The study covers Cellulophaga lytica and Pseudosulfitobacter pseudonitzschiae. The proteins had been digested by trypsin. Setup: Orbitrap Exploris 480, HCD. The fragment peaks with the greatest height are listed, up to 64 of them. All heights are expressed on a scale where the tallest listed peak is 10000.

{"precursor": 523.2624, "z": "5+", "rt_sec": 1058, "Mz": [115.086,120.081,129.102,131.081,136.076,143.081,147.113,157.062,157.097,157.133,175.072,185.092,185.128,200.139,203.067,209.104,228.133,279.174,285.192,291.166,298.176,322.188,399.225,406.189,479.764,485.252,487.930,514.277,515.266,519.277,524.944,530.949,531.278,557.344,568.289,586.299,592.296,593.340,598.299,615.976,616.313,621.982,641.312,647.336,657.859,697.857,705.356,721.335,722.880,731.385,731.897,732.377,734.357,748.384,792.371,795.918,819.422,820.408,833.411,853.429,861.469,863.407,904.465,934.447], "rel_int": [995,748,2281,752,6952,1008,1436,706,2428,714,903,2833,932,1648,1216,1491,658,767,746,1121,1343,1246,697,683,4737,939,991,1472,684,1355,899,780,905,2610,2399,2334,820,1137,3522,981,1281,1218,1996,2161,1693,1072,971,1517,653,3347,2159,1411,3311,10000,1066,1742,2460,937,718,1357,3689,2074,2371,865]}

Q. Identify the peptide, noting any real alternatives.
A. AHLYTYASDEFEGRETGKPGQKK
Est. probability: 0.99

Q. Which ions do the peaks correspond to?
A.
147.113,y1
557.344,y5
279.174,y5++
593.340,y11++
657.859,y12++
487.930,y13+++
795.918,y14++
530.949,y14+++
853.429,y15++
598.299,y16+++
621.982,y17+++
209.104,b2
322.188,b3
485.252,b4
586.299,b5
820.408,b7
129.102,y1-H2O
722.880,y13-NH3++
568.289,b5-H2O
515.266,int HLYT
120.081,immonium F
136.076,immonium Y
531.278,y14+++ 13C
Likely also present: SPITQIDGSK, charge 2, m/z 523.28; its peaks: b2 185.092, y3 291.166, b3 298.176, b4 399.225, y5 519.277, y6 647.336, y7 748.384, y8 861.469